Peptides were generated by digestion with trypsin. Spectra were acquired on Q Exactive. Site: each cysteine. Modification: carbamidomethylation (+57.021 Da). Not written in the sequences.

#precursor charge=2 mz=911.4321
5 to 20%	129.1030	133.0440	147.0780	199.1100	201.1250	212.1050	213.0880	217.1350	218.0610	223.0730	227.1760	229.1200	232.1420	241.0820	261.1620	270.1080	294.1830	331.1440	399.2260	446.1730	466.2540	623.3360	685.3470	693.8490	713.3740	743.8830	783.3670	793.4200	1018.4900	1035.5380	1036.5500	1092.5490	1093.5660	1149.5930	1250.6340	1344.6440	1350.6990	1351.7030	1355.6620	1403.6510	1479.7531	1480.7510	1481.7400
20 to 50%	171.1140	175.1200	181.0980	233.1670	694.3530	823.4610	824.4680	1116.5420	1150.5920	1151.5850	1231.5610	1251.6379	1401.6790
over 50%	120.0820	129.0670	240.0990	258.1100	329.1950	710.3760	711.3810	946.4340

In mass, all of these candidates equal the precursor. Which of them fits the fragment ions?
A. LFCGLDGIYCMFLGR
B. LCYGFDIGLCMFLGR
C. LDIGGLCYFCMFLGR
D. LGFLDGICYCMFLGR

Choice A, LFCGLDGIYCMFLGR. Matched b and y ions stand at 10 for A, 4 for B, 6 for C and 6 for D.

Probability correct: 0.99
Assignments: Imm-F 120.0820, y7 946.4340, y10 1231.5610, y9 1116.5420, y12 1401.6790, y1 175.1200, a2 233.1670, y2 232.1420, internal-CGL 331.1440, Imm-C(cam) 133.0440, y6 783.3670, b2 261.1620, internal-CGLD 446.1730, y11 1344.6440, y5 623.3360, internal-LDGI 399.2260